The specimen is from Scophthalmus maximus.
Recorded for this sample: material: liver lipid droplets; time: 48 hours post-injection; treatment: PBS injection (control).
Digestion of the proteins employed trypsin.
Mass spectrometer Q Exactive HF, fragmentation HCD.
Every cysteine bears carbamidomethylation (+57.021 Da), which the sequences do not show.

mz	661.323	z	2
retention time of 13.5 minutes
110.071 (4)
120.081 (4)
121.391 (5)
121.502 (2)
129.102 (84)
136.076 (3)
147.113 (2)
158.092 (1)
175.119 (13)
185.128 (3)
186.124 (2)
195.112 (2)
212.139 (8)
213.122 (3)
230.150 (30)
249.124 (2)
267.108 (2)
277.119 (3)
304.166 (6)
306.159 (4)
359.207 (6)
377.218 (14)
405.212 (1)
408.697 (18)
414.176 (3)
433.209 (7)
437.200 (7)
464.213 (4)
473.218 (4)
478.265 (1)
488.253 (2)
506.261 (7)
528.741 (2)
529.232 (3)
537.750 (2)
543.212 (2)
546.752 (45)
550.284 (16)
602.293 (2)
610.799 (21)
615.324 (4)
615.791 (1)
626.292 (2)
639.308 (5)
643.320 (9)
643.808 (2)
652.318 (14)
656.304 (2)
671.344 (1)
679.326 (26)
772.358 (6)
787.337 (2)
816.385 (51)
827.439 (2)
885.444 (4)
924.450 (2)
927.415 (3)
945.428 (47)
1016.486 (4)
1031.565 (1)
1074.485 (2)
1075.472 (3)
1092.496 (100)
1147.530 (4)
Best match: TKFEHELMMR
Estimated probability: 0.99
Matched intensity: 78%
Cleavages seen: 9 of 9
Residues whose order the peaks leave open: none
What each peak is: 175.12 y1 | 306.16 y2 | 437.20 y3 | 550.28 y4 | 679.33 y5 | 816.39 y6 | 408.70 y6²⁺ | 945.43 y7 | 473.22 y7²⁺ | 1092.50 y8 | 546.75 y8²⁺ | 610.80 y9²⁺ | 230.15 b2 | 377.22 b3 | 506.26 b4 | 643.32 b5 | 772.36 b6 | 885.44 b7 | 1016.49 b8 | 1147.53 b9 | 158.09 y1-NH3 | 927.42 y7-H2O | 464.21 y7-H2O²⁺ | 1074.49 y8-H2O | 1075.47 y8-NH3 | 537.75 y8-H2O²⁺ | 212.14 b2-H2O | 213.12 b2-NH3 | 359.21 b3-H2O | 488.25 b4-H2O | 626.29 b5-NH3 | 478.27 a4 | 615.32 a5 | 652.32 prec-H2O²⁺ | 249.12 int FE-CO | 267.11 int EH | 277.12 int FE | 405.21 int KFE | 414.18 int FEH | 110.07 imm. H | 120.08 imm. F